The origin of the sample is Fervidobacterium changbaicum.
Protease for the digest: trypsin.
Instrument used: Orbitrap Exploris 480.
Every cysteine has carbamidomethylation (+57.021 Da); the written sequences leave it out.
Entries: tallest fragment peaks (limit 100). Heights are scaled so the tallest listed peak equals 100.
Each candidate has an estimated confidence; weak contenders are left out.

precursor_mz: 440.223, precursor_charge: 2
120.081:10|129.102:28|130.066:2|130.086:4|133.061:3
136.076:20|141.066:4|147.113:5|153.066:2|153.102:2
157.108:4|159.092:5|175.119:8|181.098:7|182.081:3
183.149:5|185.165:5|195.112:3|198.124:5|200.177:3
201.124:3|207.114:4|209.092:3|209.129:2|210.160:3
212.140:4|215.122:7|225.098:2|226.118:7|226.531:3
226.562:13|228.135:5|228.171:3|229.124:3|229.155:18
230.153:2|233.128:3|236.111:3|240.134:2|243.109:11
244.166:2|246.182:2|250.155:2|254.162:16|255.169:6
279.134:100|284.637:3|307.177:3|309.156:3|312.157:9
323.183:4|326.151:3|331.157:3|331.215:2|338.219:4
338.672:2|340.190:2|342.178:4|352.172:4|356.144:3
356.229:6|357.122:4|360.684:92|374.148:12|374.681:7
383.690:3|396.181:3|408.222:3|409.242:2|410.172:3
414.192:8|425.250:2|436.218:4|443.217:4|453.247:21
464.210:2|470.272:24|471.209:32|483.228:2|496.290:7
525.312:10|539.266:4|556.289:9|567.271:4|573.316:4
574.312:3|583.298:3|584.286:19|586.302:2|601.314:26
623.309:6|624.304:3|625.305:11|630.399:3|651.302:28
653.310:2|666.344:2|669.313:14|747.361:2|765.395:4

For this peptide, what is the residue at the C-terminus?
Tyrosine, symbol Y.

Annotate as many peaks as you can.
136.076,imm. Y
182.081,y1
200.177,a2
210.160,b2-H2O
228.171,b2
279.134,y2
338.219,b3-H2O
342.178,VQN internal
356.229,b3
374.148,QNM internal
410.172,y3
453.247,b4-NH3
470.272,b4
573.316,a5
583.298,b5-H2O
584.286,b5-NH3
601.314,b5

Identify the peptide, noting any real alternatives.
KVQNMPY
Confidence in the match: very likely, 95%

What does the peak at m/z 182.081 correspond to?
m/z 182.081 is due to y1, that is, the last residue (Y), charge 1+.